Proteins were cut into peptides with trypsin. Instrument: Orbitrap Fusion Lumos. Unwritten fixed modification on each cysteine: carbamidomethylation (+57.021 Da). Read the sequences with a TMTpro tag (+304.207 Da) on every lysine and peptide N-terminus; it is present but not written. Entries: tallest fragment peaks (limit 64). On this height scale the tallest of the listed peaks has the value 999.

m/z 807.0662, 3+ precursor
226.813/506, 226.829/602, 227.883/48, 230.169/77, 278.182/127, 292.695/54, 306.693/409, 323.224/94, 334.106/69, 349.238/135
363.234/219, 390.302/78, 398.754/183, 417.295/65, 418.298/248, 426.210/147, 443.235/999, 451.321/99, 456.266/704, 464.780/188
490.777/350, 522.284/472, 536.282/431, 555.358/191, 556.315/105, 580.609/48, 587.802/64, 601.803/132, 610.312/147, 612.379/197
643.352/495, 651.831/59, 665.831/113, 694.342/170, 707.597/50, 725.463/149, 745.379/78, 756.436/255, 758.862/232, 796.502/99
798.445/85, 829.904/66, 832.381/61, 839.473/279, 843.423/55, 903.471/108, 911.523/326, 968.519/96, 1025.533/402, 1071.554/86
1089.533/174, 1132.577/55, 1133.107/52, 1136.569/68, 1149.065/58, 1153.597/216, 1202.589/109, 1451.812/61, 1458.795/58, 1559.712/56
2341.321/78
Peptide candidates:
#1 IHGLADCMQGEM[Oxidation]ISLPGNR - 99%
Modified residues: oxidation on M12
Molecular formula: C94[13C]7H168N28[15N]2O32S3
Precursor mass error: -0.5 ppm
Matched intensity: 67%
Cleavages seen: 15 of 18
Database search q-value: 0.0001
Order not fixed by the main ion series: P16-R19
Annotated peaks:
y4 443.24
y5 556.32
y6 643.35
y7 756.44
y8 903.47
y10 1089.53
b1 418.30
b2 555.36
b2++ 278.18
b3 612.38
b3++ 306.69
b4 725.46
b4++ 363.23
b5 796.50
b5++ 398.75
b6 911.52
b6++ 456.27
b7 1071.55
b7++ 536.28
b8 1202.59
b8++ 601.80
b9++ 665.83
b10++ 694.34
b11++ 758.86
b12++ 832.38
y4-NH3 426.21
y8-CH4SO 839.47
y9-CH4SO 968.52
y10-CH4SO 1025.53
y11-CH4SO 1153.60
a1 390.30
int(GEM[Oxidation]) 334.11